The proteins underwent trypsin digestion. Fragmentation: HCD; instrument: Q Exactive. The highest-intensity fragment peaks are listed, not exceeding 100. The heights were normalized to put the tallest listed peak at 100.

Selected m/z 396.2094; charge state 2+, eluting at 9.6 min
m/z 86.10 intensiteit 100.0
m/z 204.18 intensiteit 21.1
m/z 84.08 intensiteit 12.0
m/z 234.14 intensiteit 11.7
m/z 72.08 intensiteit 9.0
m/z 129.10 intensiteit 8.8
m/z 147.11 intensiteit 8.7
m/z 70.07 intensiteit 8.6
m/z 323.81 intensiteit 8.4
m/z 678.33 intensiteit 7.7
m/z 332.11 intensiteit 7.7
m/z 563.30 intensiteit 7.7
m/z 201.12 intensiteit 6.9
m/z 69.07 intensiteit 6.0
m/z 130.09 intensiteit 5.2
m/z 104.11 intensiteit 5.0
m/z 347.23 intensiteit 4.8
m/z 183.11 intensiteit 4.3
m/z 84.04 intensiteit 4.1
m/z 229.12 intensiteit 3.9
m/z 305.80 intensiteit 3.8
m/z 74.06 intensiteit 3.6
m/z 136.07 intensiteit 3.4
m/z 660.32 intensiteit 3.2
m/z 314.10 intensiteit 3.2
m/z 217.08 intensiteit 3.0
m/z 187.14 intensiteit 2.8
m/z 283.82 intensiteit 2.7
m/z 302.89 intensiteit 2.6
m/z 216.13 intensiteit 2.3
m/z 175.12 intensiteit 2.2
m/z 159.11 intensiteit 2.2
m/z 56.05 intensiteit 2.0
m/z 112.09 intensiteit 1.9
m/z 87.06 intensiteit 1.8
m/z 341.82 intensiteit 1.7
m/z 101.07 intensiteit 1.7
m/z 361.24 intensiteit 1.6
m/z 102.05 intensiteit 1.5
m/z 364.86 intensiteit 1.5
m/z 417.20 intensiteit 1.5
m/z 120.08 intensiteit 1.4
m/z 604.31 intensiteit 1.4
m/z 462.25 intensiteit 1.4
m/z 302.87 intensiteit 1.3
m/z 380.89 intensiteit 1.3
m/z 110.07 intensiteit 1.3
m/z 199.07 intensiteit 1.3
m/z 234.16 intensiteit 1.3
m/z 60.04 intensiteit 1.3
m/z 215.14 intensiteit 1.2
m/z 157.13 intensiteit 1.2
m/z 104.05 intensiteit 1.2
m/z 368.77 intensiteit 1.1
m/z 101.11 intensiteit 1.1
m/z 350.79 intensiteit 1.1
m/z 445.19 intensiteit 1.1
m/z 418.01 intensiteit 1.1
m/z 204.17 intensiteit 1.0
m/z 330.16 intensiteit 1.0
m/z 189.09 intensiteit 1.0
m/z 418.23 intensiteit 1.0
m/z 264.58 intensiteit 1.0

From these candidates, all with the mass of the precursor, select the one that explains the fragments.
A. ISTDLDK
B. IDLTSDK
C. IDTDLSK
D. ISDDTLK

Select C (IDTDLSK).

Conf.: very high
Fragment annotation: 147.11 -> y1, 234.14 -> y2, 347.23 -> y3, 462.25 -> y4, 563.30 -> y5, 678.33 -> y6, 229.12 -> b2, 330.16 -> b3, 445.19 -> b4, 129.10 -> y1-18, 130.09 -> y1-17, 216.13 -> y2-18, 660.32 -> y6-18, 201.12 -> a2, 417.20 -> a4, 189.09 -> int(DT-28), 199.07 -> int(DT-18), 217.08 -> int(DT), 314.10 -> int(DTD-18), 332.11 -> int(DTD), 60.04 -> immonium S, 74.06 -> immonium T, 84.08 -> immonium K-17, 86.10 -> immonium L/I, 101.11 -> immonium K